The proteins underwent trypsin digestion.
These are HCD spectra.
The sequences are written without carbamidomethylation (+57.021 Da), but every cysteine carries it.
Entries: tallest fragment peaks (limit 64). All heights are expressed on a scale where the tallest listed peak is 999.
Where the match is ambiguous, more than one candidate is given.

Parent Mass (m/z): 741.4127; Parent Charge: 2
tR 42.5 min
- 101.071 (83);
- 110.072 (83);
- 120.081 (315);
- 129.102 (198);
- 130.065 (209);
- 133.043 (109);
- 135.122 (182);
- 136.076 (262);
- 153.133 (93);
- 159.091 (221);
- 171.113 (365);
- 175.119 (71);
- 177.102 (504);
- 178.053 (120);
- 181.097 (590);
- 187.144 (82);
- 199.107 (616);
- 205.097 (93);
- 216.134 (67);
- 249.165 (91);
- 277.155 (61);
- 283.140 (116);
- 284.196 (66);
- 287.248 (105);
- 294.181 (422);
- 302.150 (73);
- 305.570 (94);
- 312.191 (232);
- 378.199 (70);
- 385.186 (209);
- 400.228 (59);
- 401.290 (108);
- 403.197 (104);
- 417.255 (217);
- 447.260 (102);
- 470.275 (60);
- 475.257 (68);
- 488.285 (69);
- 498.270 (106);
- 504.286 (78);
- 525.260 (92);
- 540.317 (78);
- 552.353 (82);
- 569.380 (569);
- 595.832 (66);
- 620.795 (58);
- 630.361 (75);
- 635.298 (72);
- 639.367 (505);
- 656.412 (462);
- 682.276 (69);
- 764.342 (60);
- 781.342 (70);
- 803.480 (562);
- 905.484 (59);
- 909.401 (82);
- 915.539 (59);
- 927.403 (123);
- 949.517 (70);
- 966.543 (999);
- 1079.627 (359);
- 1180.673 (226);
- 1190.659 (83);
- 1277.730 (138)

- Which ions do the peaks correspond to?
  y8+ 966.54, int PT 199.11, int PT-H2O 181.10, y5+ 569.38, y7+ 803.48, y11++ 639.37, a2+ 177.10, y6+ 656.41, int PTI-H2O 294.18, int PT-CO 171.11, y9+ 1079.63, imm. F 120.08, imm. Y 136.08, int PTI 312.19, y10+ 1180.67, int PANK(+6) 417.26, b4-H2O+ 385.19, y1-H2O+ 135.12, y11+ 1277.73, int PAN 283.14, y3+ 401.29, b5-H2O+ 498.27, y2+ 287.25, b4+ 403.20, b2+ 205.10, y1+ 153.13, int NK(+6) 249.17, y5-NH3+ 552.35, y9++ 540.32, y11-H2O++ 630.36, b3+ 302.15, int TIY 378.20, y8-NH3+ 949.52, int PTIY 475.26, int IY 277.16

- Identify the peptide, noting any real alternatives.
  GFPTIYFSPANK(+6)K(+6)
Posterior probability: 99%

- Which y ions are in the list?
  y1, y2, y3, y5, y6, y7, y8, y9, y10 and y11.

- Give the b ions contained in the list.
  b2, b3 and b4.

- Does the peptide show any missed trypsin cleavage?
  None.